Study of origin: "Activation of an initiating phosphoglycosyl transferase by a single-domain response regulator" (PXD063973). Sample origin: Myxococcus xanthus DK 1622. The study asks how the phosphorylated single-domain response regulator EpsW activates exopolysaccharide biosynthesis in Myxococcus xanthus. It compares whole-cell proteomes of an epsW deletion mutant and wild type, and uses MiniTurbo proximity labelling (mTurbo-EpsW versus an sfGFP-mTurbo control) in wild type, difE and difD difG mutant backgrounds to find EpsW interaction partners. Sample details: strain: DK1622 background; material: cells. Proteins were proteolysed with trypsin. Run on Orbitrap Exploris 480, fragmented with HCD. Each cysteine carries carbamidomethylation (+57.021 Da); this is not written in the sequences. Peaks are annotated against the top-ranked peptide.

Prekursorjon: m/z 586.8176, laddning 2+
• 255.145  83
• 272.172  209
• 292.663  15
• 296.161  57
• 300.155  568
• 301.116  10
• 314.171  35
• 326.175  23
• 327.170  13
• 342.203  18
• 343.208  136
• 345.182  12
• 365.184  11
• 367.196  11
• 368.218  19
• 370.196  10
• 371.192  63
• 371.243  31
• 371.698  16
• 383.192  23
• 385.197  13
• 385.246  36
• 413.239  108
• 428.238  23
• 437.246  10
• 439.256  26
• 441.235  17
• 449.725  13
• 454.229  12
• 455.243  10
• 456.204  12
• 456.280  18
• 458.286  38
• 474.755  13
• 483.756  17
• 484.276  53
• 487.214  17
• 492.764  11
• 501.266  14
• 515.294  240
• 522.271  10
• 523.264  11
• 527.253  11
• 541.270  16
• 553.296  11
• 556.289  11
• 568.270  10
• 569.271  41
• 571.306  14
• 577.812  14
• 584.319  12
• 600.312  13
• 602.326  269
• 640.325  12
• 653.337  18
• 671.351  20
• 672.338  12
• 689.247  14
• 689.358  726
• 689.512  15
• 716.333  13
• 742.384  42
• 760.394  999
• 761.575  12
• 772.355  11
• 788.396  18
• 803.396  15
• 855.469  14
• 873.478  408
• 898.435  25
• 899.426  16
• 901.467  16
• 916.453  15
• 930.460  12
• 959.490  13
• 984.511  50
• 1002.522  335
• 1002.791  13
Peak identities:
  272.172 y2 +PR
  371.243 y3 +V
  515.294 y5 +GS
  602.326 y6 +S
  689.358 y7 +S
  345.182 y7^2+
  760.394 y8 +A
  873.478 y9 +I
  437.246 y9^2+
  1002.522 y10 +E
  300.155 b3 +AVE
  413.239 b4 +I
  484.276 b5 +A
  571.306 b6 +S
  901.467 b10
  255.145 y2-NH3
  584.319 y6-H2O
  292.663 y6-H2O^2+
  671.351 y7-H2O
  742.384 y8-H2O
  371.698 y8-H2O^2+
  855.469 y9-H2O
  428.238 y9-H2O^2+
  984.511 y10-H2O
  492.764 y10-H2O^2+
  553.296 b6-H2O
  640.325 b7-H2O
  385.246 a4
  456.280 a5
  577.812 precursor-H2O^2+
  296.161 internal EIA-H2O
  314.171 internal EIA
  342.203 internal VEI
Peptide: AVEIASSGSVPR, probability 99%
Modified residues: none | Chemical formula: C49H85N15O18 | Error: +0.8 ppm | Bond coverage: 8 of 11 | From protein: Vitamin K epoxide reductase family/thioredoxin domain protein (MXAN_6339, Q1CYQ9) | Position in protein: 361-372 | Species: Myxococcus xanthus | Order not shown by the fragments: A1-V2, G8-S9, P11-R12